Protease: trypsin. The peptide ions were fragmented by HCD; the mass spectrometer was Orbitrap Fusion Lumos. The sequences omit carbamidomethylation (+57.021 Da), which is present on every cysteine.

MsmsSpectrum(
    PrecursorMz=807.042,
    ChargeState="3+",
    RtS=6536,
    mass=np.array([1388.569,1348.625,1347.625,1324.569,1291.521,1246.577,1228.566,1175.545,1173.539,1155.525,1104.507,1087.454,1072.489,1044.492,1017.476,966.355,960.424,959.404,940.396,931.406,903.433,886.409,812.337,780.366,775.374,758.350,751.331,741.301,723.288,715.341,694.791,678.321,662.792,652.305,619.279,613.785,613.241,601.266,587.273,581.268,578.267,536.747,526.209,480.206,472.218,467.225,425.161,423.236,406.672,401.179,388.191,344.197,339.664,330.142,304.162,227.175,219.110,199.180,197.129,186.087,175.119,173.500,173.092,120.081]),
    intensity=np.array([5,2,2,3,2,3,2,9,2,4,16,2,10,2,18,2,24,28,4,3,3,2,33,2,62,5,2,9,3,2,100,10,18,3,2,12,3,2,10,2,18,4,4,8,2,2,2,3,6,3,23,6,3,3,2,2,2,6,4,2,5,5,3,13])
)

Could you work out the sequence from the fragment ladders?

Converting the precursor at m/z 807.042 (3+) to neutral mass gives 2418.104 Da.

In the y series, reading runs from the C-terminus and begins at water plus a proton (19.018):
y1 175.119: +156.101 = R
y2 304.162: +129.043 = E
y3 467.225: +163.063 = Y
y4 581.268: +114.043 = N
y5 678.321: +97.053 = P
y6 775.374: +97.053 = P
y7 903.433: +128.059 = Q
y 1017.476: +114.043 = a mass that would fit N, or G + G
y 1104.507: +87.031 = S
y 1175.545: +71.038 = A
y 1246.577: +71.032 = A
y 1347.625: +101.048 = T
MH+ exceeds the last y ion by 1071.49, corresponding to an unassigned stretch

b ladder, starting at 1.007 for a proton, read from the N-terminus:
b 425.161: +424.154 = an unassigned stretch
b 526.209: +101.048 = T
b 613.241: +87.032 = S
b 741.301: +128.060 = Q
b 812.337: +71.036 = A
b 959.404: +147.067 = F
b 1072.489: +113.085 = L/I
b 1173.539: +101.050 = T

Putting the steps together: [gap 424.154]TSQAFLTAAS[gap 114.043]QPPNYER. This is not a full sequence. Leu and Ile weigh the same, so both are written L.

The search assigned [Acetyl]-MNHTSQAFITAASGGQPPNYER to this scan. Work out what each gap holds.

[Acetyl]-MNH weighs 424.153, for the gap of 424.154.
GG weighs 114.043, for the gap of 114.043.
Total: 2418.102 Da calculated, 2418.104 Da from the precursor.

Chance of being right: 0.99
Ion assignments:
175.119	y1
304.162	y2
467.225	y3
581.268	y4
678.321	y5
339.664	y5++
775.374	y6
388.191	y6++
903.433	y7
1017.476	y9
1104.507	y10
1175.545	y11
1246.577	y12
1347.625	y13
425.161	b3
526.209	b4
613.241	b5
741.301	b6
812.337	b7
406.672	b7++
959.404	b8
480.206	b8++
1072.489	b9
536.747	b9++
1173.539	b10
587.273	b10++
758.350	y6-NH3
886.409	y7-NH3
472.218	y8-NH3++
1228.566	y12-H2O
723.288	b6-H2O
1155.525	b10-H2O
578.267	b10-H2O++
613.785	b11-H2O++
931.406	a8
1044.492	a9
173.092	internal TA
186.087	internal GQ
330.142	internal SGGQ
601.266	internal PPNYE
120.081	immonium F
1348.625	y13 13C
Further peaks fit a co-eluting peptide: IIPGFM[Oxidation]CQGGDFTR/2 at m/z 807.87, with b2 227.175, y3 423.236, y6 652.305, y7 780.366, y8 940.396, y11 1291.521, y12 1388.569